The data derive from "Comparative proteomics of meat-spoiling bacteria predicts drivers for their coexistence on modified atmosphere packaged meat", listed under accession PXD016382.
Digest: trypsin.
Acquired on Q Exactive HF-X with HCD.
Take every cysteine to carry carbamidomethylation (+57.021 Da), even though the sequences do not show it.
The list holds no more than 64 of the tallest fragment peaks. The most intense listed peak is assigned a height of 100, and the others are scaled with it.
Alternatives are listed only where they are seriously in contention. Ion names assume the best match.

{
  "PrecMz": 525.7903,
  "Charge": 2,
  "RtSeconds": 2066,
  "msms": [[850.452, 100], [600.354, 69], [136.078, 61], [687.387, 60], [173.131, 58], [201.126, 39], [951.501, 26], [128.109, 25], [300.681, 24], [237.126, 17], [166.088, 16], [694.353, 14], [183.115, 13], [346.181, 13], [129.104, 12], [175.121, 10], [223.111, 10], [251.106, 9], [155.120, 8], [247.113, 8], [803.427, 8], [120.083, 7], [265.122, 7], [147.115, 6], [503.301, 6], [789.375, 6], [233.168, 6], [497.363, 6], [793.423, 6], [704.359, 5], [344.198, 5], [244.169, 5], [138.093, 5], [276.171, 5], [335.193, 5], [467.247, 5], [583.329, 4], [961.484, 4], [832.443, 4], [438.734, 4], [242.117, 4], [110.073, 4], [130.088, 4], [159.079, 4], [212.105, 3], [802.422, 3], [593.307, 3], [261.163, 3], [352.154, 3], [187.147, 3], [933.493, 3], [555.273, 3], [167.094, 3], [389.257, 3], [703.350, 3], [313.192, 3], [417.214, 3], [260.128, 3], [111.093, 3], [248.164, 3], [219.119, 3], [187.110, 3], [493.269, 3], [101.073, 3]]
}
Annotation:
175.121: y1 +R
276.171: y2 +T
389.257: y3 +I
503.301: y4 +N
600.354: y5 +P
300.681: y5^2
687.387: y6 +S
344.198: y6^2
850.452: y7 +Y
951.501: y8 +T
201.126: b2 +VT
583.329: y5-17
335.193: y6-18^2
832.443: y7-18
417.214: y7-17^2
933.493: y8-18
467.247: y8-18^2
183.115: b2-18
346.181: b3-18
173.131: a2
212.105: internal PN
223.111: internal YS-28
237.126: internal TY-28
247.113: internal TY-18
251.106: internal YS
265.122: internal TY
352.154: internal TYS
136.078: immonium Y
Proposed peptides:
1. VTYSPNITR - high
Molecular formula: C46H75N13O15; Precursor mass error: +14.7 ppm; Bond coverage: 8 of 8; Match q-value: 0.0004; From protein: Methionyl-tRNA formyltransferase (fmt, A0AAW8R7H3); Protein positions: 199-207; Neutral mass: 1049.566 Da; Order taken from the database: none
Probable co-eluting peptide: TGTVTMDVTK (2+, m/z 526.78): y1 147.115, b2 159.079, y2 248.164, b3 260.128, y5 593.307, y6 694.353, y7 793.423